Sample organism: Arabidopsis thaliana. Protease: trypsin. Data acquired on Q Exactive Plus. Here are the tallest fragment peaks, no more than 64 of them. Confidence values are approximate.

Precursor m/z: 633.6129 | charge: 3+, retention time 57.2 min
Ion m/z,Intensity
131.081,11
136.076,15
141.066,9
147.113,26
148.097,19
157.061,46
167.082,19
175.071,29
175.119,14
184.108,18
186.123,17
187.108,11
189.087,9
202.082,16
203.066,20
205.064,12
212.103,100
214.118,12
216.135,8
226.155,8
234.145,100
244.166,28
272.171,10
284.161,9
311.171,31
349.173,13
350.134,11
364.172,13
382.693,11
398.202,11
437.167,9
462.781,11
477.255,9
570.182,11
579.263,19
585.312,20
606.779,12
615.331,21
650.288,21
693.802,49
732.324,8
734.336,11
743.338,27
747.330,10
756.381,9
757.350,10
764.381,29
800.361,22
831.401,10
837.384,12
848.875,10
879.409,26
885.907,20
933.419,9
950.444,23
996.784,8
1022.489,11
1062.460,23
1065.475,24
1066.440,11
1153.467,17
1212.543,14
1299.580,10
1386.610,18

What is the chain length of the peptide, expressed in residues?
It has 18 residues.

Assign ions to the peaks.
y1 at 147.113, y2 at 234.145, y3 at 349.173, y5 at 579.263, y7 at 764.381, y7²⁺ at 382.693, y8 at 879.409, y9 at 950.444, y10 at 1065.475, y11 at 1212.543, y11²⁺ at 606.779, y12 at 1299.580, y12²⁺ at 650.288, y13 at 1386.610, y13²⁺ at 693.802, y14²⁺ at 743.338, y15²⁺ at 800.361, y16²⁺ at 848.875, b2 at 203.066, y2-H2O at 216.135, y9-NH3 at 933.419, y14-H2O²⁺ at 734.336, a2 at 175.071, internal-PN-CO at 184.108, internal-GK at 186.123, internal-VS at 187.108, internal-PN at 212.103, internal-NV at 214.118, internal-PNV at 311.171, internal-SFD at 350.134, internal-PNVS at 398.202, internal-SSFD at 437.167

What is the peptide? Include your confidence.
#1 SDPNVSSFDADGKTEDSK	99%

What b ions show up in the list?
b2.

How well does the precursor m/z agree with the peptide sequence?
Compared with the calculated m/z (633.6132), the error amounts to -0.5 ppm.